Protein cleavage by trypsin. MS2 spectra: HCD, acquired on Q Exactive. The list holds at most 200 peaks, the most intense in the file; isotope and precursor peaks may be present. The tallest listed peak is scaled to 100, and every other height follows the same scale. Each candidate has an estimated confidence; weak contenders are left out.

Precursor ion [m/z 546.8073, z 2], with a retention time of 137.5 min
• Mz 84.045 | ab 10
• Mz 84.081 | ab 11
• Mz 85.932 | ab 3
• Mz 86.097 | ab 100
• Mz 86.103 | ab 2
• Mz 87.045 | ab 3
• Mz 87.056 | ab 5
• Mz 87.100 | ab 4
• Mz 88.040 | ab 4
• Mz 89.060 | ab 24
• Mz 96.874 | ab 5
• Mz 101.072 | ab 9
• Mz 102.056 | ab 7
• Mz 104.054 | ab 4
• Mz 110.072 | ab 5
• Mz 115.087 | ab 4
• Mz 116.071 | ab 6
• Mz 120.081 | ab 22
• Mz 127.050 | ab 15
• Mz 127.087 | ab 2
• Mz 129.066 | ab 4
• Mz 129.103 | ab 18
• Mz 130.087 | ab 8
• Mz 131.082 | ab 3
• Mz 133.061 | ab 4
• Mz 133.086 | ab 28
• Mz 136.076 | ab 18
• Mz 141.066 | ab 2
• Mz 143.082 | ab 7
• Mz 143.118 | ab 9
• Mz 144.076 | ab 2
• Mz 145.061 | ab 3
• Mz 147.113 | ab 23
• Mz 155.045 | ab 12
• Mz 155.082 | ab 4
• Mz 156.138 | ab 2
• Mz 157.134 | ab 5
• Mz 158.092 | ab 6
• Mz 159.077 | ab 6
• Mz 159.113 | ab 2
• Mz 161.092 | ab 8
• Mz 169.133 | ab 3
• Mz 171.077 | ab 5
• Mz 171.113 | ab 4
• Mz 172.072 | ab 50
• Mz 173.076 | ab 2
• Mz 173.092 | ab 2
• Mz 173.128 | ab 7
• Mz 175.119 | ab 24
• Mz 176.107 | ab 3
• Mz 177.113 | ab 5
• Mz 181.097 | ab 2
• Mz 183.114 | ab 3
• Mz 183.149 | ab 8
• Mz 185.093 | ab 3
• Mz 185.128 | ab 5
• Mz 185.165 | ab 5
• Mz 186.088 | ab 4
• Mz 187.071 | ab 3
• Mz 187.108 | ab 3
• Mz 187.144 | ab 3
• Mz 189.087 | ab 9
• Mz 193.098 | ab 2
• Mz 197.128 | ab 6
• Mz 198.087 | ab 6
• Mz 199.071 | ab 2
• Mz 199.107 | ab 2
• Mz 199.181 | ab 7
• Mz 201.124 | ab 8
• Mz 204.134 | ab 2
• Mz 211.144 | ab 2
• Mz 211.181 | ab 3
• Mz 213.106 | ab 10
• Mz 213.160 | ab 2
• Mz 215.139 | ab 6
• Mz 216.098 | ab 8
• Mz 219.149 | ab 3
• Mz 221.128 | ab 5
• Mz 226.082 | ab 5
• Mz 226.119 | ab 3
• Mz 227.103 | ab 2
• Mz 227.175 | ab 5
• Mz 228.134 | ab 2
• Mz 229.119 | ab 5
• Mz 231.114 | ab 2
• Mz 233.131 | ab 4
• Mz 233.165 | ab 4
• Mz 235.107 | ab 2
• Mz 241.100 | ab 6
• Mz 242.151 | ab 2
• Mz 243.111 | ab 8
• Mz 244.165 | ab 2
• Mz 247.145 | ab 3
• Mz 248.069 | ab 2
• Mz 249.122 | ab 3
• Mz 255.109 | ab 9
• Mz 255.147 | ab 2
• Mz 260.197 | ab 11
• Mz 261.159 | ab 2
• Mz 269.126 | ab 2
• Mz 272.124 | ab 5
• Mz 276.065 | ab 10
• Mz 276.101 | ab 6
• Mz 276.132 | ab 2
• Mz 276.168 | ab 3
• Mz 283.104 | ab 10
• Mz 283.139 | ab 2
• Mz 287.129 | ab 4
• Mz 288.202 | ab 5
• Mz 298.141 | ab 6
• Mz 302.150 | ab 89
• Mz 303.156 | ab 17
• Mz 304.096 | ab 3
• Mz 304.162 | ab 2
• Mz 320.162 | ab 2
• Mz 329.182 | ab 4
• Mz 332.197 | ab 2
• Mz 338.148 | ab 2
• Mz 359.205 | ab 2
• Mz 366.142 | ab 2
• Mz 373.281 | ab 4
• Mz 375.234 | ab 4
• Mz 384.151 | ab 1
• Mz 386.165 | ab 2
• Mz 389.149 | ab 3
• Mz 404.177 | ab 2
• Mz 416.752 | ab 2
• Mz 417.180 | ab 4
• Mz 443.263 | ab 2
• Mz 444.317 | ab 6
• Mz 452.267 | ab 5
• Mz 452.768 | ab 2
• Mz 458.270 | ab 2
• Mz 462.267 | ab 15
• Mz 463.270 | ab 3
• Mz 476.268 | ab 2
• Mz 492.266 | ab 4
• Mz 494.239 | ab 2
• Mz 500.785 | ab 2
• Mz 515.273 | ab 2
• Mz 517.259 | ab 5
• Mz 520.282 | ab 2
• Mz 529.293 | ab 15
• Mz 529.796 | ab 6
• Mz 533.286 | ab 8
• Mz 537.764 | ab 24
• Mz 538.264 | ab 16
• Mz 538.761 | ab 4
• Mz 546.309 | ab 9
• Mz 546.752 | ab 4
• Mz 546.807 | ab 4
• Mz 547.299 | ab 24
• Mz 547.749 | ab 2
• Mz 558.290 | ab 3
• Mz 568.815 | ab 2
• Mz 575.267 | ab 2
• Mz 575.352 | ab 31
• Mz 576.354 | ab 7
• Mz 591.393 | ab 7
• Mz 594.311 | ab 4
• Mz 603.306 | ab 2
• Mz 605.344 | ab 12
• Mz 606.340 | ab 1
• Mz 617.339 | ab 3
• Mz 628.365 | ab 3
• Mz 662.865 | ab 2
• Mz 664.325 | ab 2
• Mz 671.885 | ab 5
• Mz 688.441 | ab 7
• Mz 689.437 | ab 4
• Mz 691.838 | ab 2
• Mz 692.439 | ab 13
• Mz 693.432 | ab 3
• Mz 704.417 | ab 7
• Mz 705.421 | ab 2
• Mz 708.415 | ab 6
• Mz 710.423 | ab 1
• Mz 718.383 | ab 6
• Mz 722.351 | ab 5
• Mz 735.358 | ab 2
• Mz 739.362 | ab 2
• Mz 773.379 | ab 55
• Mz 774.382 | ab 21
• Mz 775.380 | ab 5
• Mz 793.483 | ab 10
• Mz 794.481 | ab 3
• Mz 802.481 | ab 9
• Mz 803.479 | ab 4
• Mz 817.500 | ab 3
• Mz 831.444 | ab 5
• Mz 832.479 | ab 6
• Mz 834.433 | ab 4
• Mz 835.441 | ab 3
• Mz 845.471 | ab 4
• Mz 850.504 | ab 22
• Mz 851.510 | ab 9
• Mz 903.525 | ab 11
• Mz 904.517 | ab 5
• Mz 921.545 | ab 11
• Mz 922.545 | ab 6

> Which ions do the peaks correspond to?
imm. L/I (86.097), internal TFA-H2O (302.150), b2 (172.072), y1 (147.113), y8 (850.504), imm. F (120.081), y1-H2O (129.103), internal TFA-H2O iso1 (303.156), y6 (692.439), b2-NH3 (155.045), imm. K-NH3 (84.081), y2 (260.197), y9 (921.545), y9-H2O (903.525), b4-NH3 (283.104), y7 (793.483), y8 iso1 (851.510), y1-NH3 (130.087), b3 (243.111), y5 (591.393), y4 (444.317), y9 iso1 (922.545), imm. N (87.056), y9-NH3 (904.517), y9-H2O 2+ (452.267), b3-NH3 (226.082), y3 (373.281), p 2+ (546.807), y7 iso1 (794.481), y8-H2O 2+ (416.752), internal TFA (320.162), a2 (144.076), internal FAL (332.197), y9-H2O 2+ iso1 (452.768), b2 iso1 (173.076), internal TFA-H2O iso2 (304.162), b5-NH3 (384.151)

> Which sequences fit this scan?
#1 GNAGTTFALLK (prob. 0.99)

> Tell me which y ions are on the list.
y1, y2, y3, y4, y5, y6, y7, y8 and y9.

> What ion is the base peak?
Assignment for m/z 86.097: imm. L/I, i.e. the immonium ion of leucine or isoleucine.

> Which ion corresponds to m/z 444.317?
Peak m/z 444.317 -> y4: the last 4 residues (ALLK), charge 1+.

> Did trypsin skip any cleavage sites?
None present.